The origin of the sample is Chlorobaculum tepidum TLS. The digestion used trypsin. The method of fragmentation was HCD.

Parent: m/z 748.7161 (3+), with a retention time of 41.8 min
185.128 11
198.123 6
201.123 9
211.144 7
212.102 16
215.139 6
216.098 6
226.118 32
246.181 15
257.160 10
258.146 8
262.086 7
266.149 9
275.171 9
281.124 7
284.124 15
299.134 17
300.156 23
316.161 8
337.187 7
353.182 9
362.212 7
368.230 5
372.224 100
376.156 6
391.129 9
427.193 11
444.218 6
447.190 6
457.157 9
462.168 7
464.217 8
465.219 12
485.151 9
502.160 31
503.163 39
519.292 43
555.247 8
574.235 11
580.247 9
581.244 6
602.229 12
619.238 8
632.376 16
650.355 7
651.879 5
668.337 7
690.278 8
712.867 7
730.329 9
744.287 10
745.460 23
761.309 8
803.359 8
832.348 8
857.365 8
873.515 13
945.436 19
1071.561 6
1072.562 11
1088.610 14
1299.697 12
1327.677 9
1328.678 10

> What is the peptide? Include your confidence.
1. AIDIM[Oxidation]NEAAPNSQQLLFPQK (confidence 99%)

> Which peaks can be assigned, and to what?
  372.224 y3
  519.292 y4
  745.460 y6
  300.156 b3
  945.436 b9
  299.134 int(PNS)
  632.376 y5
  1088.610 y9
  873.515 y7
  1299.697 y11
  427.193 int(PNSQ)
  185.128 b2
  257.160 y2-H2O
  391.129 int(M[Oxidation]NE)
  275.171 y2
  803.359 b7
  258.146 y2-NH3
  555.247 int(PNSQQ)
  857.365 b8-NH3
  650.355 y11 2+
  462.168 int(M[Oxidation]NEA)
  281.124 int(PNS-H2O)
  668.337 int(PNSQQL)
  376.156 int(DIM[Oxidation])

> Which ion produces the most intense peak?
The peak at m/z 372.224 is y3: the last 3 residues (PQK), charge 1+.

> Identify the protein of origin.
DNA mismatch repair protein MutL (mutL, Q8KAX3), residues 473 to 492.

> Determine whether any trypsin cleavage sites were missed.
Missed cleavages: none.

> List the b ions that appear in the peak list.
b2, b3, b7 and b9.